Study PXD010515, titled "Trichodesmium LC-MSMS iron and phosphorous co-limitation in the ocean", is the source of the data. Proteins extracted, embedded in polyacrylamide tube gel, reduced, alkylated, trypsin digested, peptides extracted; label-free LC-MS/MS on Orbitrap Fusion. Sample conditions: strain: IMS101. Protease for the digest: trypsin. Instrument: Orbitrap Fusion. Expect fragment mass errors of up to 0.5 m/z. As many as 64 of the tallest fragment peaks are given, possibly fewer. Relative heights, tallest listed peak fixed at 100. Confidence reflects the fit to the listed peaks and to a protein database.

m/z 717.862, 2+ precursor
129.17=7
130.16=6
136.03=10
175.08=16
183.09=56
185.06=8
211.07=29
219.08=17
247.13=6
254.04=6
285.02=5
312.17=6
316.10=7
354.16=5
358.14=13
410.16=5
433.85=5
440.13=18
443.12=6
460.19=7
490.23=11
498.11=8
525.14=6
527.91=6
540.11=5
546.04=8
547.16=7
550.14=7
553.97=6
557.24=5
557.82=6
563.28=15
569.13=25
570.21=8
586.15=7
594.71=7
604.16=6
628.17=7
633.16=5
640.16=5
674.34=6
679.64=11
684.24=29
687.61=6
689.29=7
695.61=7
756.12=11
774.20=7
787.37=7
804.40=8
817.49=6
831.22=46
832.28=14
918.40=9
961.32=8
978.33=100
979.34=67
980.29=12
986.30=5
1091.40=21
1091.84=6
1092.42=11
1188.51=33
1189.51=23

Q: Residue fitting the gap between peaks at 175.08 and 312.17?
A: Between the peaks lies a gap of 137.09, matching histidine (H), for which the residue mass is 137.06.

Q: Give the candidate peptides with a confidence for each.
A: FVPIFFDEAGHR
Confidence: secure, 99%

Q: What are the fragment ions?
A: {"y8": 978.33, "y8 isotope": 979.34, "y7": 831.22, "y10": 1188.51, "y6": 684.24, "y5": 569.13, "y10 isotope": 1189.51, "y9": 1091.40, "y4": 440.13, "a2": 219.08, "y1": 175.08, "y7 isotope": 832.28, "y5 isotope": 570.21, "y8-NH3": 961.32, "y10++": 594.71, "a3": 316.10, "b5": 604.16, "b2": 247.13, "y2": 312.17}